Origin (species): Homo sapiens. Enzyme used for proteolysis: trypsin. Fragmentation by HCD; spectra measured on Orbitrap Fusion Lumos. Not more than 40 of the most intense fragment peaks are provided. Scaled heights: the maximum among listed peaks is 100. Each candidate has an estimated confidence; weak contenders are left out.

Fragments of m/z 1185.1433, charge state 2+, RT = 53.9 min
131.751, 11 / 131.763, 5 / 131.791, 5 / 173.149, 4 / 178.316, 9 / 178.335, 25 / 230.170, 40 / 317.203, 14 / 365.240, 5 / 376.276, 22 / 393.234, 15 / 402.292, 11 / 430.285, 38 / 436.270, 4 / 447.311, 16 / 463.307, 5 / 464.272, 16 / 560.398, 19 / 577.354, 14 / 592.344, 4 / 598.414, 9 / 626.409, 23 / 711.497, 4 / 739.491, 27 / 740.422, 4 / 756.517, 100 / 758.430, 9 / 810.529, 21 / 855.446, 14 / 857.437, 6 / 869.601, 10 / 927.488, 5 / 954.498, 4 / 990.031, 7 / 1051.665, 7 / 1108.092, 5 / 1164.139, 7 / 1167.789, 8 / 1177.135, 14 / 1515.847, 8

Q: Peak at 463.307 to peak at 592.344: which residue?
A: Between the peaks lies a gap of 129.037, matching glutamate (E), for which the residue mass is 129.043.

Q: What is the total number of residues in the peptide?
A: The peptide is 14 residues long.

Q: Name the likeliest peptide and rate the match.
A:
1) (+229.16)-YALYDATYETK(+229.16)ESK(+229.16) (prob. 99%)

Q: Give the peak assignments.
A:
- y1, 376.276
- y2, 463.307
- y3, 592.344
- b1, 393.234
- b2, 464.272
- b3, 577.354
- b4, 740.422
- b5, 855.446
- a1, 365.240
- a2, 436.270
- intact tag, 230.170

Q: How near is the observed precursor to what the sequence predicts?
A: The error is -2.1 ppm, given a calculated m/z of 1185.1458.